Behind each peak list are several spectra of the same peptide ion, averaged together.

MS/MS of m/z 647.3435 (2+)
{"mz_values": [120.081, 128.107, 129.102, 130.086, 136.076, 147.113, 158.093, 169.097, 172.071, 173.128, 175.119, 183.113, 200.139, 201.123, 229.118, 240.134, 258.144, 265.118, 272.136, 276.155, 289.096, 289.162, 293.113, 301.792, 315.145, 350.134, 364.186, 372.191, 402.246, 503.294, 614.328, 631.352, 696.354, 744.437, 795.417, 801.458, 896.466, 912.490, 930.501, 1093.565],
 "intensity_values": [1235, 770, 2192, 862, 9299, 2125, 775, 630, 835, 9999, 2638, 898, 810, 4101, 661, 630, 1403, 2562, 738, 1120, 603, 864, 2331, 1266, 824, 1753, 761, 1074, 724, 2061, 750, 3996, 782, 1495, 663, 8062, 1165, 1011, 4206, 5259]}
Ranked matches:
#1 SIYEGIQTINR 99%
Molecular formula: C56H92N16O19
Calculated monoisotopic mass: 1292.6725 Da
Matched intensity: 77%
Bond coverage: 9 of 10
Source protein: Inner membrane protein YeeA (yeeA, P33011)
Organism: Escherichia coli
What each peak is:
175.12 → y1
289.16 → y2
402.25 → y3
503.29 → y4
631.35 → y5
744.44 → y6
801.46 → y7
930.50 → y8
1093.57 → y9
201.12 → b2
364.19 → b3
158.09 → y1-NH3
272.14 → y2-NH3
614.33 → y5-NH3
912.49 → y8-H2O
183.11 → b2-H2O
173.13 → a2
265.12 → internal-YE-CO
293.11 → internal-YE
350.13 → internal-YEG
136.08 → Y immonium

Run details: In terms of species, the sample is from Escherichia coli. How were the ions fragmented? By HCD.